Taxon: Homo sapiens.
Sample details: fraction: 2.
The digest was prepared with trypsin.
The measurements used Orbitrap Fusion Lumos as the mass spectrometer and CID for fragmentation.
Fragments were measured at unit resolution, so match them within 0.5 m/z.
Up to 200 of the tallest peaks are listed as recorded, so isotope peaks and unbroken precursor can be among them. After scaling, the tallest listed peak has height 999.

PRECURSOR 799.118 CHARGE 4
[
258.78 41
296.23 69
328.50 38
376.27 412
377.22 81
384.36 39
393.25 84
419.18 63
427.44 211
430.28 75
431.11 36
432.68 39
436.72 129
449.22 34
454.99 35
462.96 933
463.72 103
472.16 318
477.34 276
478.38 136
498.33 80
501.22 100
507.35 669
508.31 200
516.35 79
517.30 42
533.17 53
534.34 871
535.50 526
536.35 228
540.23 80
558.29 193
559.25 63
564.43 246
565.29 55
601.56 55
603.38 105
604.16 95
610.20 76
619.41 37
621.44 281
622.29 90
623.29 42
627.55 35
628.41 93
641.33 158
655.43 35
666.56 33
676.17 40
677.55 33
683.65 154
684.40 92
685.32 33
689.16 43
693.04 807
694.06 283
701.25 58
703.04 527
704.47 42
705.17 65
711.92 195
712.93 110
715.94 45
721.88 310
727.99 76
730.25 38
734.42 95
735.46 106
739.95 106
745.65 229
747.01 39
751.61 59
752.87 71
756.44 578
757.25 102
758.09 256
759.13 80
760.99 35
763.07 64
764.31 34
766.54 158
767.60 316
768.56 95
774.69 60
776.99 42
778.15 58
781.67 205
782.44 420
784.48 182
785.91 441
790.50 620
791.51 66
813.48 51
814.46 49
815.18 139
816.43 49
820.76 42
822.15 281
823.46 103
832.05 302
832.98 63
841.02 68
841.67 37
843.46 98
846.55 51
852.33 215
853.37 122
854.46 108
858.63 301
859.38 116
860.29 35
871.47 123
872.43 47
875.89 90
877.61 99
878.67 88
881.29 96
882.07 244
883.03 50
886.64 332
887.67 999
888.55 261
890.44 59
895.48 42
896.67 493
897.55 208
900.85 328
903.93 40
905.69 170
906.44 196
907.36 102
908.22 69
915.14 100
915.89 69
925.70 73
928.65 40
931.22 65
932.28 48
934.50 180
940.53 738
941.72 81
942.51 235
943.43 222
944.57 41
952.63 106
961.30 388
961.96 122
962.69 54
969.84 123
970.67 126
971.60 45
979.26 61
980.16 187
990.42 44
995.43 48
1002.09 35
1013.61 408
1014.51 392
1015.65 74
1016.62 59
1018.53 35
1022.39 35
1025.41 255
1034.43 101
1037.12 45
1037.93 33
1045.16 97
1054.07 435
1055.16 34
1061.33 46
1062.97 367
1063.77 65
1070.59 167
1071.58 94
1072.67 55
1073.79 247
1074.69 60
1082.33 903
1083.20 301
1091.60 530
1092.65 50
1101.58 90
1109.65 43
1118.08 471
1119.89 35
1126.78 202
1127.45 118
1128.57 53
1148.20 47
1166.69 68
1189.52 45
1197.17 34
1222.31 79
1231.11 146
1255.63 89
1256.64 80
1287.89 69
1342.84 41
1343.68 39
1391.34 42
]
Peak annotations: 376.27 y1 +K[TMT6plex], 477.34 y2 +T, 534.34 y3 +G, 621.44 y4 +S, 734.42 y5 +L, 905.69 y14++, 969.84 y15++ +E, 1126.78 y19++, 430.28 b2 +[TMT6plex]-AE, 501.22 b3 +A, 558.29 b4 +G, 655.43 b5 +P, 784.48 b6 +E, 871.47 b7 +S, 942.51 b8 +A, 1013.61 b9 +A, 1070.59 b10 +G, 1127.45 b11 +G, 1255.63 b12 +Q, 693.04 b13++ +E, 822.15 b15++ +EE, 886.64 b16++ +E, 915.14 b17++ +G, 1101.58 b20++ +EDE, 603.38 y4-H2O, 540.23 b4-H2O, 377.22 y1 isotope, 559.25 b4 isotope, 622.29 y4 isotope, 872.43 b7 isotope, 1071.58 b10 isotope, 1128.57 b11 isotope, 1256.64 b12 isotope
Likeliest peptide: [TMT6plex]-AEAGPESAAGGQEEEEGEDEEELSGTK[TMT6plex]
Match confidence: 99%
Mods: a TMT 6/10/11-plex tag on the N-terminus and a TMT 6/10/11-plex tag on K27
Molecular formula: C124[13C]8H207N31[15N]2O58
Explained intensity: 21%
Bond coverage: 21 of 26
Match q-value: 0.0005
Protein match: Zinc finger CCCH-type with G patch domain-containing protein (ZGPAT, Q8N5A5)
Organism: Homo sapiens
Order not shown by the fragments: A1-E2, E18-E20